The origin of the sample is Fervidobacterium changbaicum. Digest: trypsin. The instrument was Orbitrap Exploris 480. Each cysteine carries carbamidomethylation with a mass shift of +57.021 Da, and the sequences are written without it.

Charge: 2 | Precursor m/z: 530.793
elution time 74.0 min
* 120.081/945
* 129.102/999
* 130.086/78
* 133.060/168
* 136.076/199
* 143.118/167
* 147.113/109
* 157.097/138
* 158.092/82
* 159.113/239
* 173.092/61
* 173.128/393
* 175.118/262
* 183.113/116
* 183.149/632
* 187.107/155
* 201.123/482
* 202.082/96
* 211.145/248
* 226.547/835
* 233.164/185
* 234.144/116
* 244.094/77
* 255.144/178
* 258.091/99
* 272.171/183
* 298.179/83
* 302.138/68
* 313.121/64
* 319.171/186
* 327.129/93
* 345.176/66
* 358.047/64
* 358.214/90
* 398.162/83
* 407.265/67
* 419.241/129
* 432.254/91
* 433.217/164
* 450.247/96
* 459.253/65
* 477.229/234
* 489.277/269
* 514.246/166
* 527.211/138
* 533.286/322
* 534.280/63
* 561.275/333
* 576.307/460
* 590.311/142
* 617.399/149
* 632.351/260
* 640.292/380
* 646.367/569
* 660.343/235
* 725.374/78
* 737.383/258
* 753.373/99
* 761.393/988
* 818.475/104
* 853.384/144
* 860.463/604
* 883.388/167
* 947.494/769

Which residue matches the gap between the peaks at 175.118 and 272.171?
The interval measures 97.053 and matches proline (P), residue mass 97.053.

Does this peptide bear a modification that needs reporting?
No, none.

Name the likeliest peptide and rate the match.
LSVDLNFPR, 0.99

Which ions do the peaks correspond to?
{"175.118": "y1", "272.171": "y2", "419.241": "y3", "533.286": "y4", "646.367": "y5", "761.393": "y6", "860.463": "y7", "947.494": "y8", "201.123": "b2", "158.092": "y1-17", "255.144": "y2-17", "183.113": "b2-18", "173.128": "a2", "120.081": "immonium F"}

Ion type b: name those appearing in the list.
b2.

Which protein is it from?
Capsule assembly protein Wzi (CBS1_08380, A0ABX5QTN1), residues 152 to 160.

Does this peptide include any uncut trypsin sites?
No site was missed.